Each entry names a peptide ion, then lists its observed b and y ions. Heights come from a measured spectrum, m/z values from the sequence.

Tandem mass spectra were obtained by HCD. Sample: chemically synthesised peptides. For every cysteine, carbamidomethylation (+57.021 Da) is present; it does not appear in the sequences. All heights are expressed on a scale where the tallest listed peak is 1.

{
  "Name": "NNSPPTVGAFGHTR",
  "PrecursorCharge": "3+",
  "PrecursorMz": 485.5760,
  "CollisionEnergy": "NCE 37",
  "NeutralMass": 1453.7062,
  "mz_array": [175.119,207.116,229.093,235.627,276.167,309.161,316.125,344.680,373.191,413.226,422.725,470.247,473.249,521.775,570.301,617.315,688.353,710.347,745.374,844.442,945.490,1042.543],
  "intensity_array": [0.220,0.050,0.420,0.050,0.140,0.110,0.110,0.020,0.090,0.110,0.080,0.370,0.050,0.280,0.400,0.350,0.200,0.030,1.000,0.470,0.380,0.520],
  "assignment": ["y1","y3^2","b2","y4^2","y2","y5^2","b3","y6^2","y7^2","y3","y8^2","y4","y9^2","y10^2","y11^2","y5","y6","b7","y7","y8","y9","y10"]
}

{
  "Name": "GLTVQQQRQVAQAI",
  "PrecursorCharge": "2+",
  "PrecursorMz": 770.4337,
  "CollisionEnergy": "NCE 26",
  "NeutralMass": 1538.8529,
  "mz_array": [132.102,203.139,272.160,331.198,371.229,402.235,456.257,499.287,501.303,520.286,569.820,585.323,605.339,627.346,629.362,634.857,669.368,704.886,755.405,785.463,911.506,913.521,1039.564,1041.580,1138.633,1169.639,1209.670,1268.707,1337.728],
  "intensity_array": [0.060,0.080,0.350,0.230,0.170,0.190,0.020,0.090,0.030,0.280,0.380,0.020,0.480,0.060,0.020,0.030,1.000,0.820,0.050,0.130,0.100,0.120,0.130,0.160,0.480,0.240,0.430,0.030,0.040],
  "assignment": ["y1","y2","b3","y3","b4","y4","b8^2","b5","y5","b9^2","b10^2","y10^2","b11^2","b6","y6","y11^2","b12^2","b13^2","b7","y7","b8","y8","b9","y9","b10","y10","b11","y11","b12"]
}

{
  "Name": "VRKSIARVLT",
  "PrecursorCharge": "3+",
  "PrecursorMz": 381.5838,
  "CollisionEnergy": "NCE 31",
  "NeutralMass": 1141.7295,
  "mz_array": [120.066,236.156,256.177,384.272,406.267,455.801,471.304,488.319,512.343,522.338,559.356,655.425,672.440],
  "intensity_array": [0.330,0.080,0.070,0.160,1.000,0.300,0.090,0.070,0.120,0.030,0.590,0.050,0.120],
  "assignment": ["y1","b4^2","b2","b3","b7^2","b8^2","b4","y4","b9^2","y9^2","y5","b6","y6"]
}

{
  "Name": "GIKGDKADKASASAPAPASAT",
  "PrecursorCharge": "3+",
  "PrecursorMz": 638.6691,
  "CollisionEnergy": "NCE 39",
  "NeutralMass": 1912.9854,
  "mz_array": [120.066,171.113,191.103,278.135,299.208,349.172,356.229,446.225,457.259,471.256,492.777,536.293,571.812,599.351,614.314,615.328,650.846,670.388,699.373,734.891,783.418,785.415,913.510,984.547,1071.579,1142.616,1229.648,1300.686,1468.775],
  "intensity_array": [1.000,0.190,0.410,0.070,0.040,0.030,0.120,0.290,0.120,0.250,0.070,0.090,0.190,0.120,0.100,0.320,0.800,0.110,0.310,0.680,0.050,0.210,0.070,0.140,0.060,0.120,0.050,0.220,0.050],
  "assignment": ["y1","b2","y2","y3","b3","y4","b4","y5","b9^2","b5","b10^2","b11^2","b12^2","b6","y7","b13^2","b14^2","b7","b15^2","b16^2","b17^2","b8","b9","b10","b11","b12","b13","b14","b16"]
}

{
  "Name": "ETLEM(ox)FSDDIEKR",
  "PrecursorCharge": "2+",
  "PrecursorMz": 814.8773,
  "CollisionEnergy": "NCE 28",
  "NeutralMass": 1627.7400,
  "mz_array": [175.119,231.098,303.214,344.182,432.257,473.224,505.251,545.341,578.769,620.260,643.290,660.367,699.832,750.356,767.328,775.394,862.427,969.387,1009.495,1084.414,1156.530,1197.498,1285.573,1326.541,1398.657,1454.635],
  "intensity_array": [0.350,0.230,0.540,0.180,0.250,0.200,0.030,0.340,0.340,0.130,0.550,0.400,0.850,0.230,0.050,0.290,0.910,0.030,1.000,0.060,0.540,0.020,0.270,0.020,0.080,0.020],
  "assignment": ["y1","b2","y2","b3","y3","b4","y8^2","y4","y9^2","b5","y10^2","y5","y11^2","y12^2","b6","y6","y7","b8","y8","b9","y9","b10","y10","b11","y11","b12"]
}

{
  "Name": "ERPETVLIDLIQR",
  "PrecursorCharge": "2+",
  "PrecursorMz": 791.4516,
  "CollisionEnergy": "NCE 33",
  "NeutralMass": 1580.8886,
  "mz_array": [175.119,286.151,303.178,413.227,416.262,469.769,512.246,527.282,529.346,640.366,644.373,648.880,712.362,726.930,757.457,825.446,870.541,938.531,969.609,1053.557,1070.657,1166.642,1199.699,1279.726,1296.752,1407.784],
  "intensity_array": [0.380,0.700,0.060,0.050,0.040,0.030,0.130,0.070,1.000,0.040,0.100,0.120,0.050,0.850,0.110,0.090,0.160,0.090,0.130,0.760,0.210,0.150,0.040,0.120,0.770,0.140],
  "assignment": ["y1","b2","y2","b7^2","y3","b8^2","b4","b9^2","y4","b11^2","y5","y11^2","b6","y12^2","y6","b7","y7","b8","y8","b9","y9","b10","y10","b11","y11","b12"]
}